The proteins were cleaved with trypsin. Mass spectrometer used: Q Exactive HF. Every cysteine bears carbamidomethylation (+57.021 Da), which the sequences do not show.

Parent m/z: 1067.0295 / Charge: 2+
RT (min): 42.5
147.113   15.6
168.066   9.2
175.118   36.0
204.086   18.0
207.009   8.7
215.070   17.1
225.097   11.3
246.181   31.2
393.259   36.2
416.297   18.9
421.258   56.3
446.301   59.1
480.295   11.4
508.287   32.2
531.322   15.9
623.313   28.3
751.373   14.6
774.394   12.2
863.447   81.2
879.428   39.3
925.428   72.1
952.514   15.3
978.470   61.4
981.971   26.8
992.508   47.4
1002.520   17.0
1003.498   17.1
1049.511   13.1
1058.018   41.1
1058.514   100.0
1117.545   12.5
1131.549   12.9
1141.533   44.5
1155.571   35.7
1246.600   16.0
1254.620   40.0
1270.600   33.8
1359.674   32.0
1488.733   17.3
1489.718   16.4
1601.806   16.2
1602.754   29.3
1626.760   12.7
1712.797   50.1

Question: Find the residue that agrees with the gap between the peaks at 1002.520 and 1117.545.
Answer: gap=115.025; residue=aspartate (D); residue mass=115.027

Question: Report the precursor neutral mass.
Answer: Subtract 1.00728 from the m/z and multiply the result by 2: 2132.044 Da.

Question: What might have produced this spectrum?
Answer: KGMSQLELEDEVQDDLKR
ID confidence: 0.99

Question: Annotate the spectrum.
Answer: 175.12 y1, 416.30 y3, 531.32 y4, 774.39 b7, 1002.52 y8, 1058.02 parent-H2O++, 1058.51 parent-NH3++, 1117.55 y9, 1131.55 b10, 1246.60 y10, 1359.67 y11, 1488.73 y12, 1601.81 y13, 1602.75 b14

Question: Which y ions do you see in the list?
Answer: y1, y3, y4, y8, y9, y10, y11, y12 and y13.

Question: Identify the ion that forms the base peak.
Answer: m/z 1058.514: parent-NH3++, the whole peptide after loss of ammonia.

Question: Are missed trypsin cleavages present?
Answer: 2 altogether: after K1 and K17.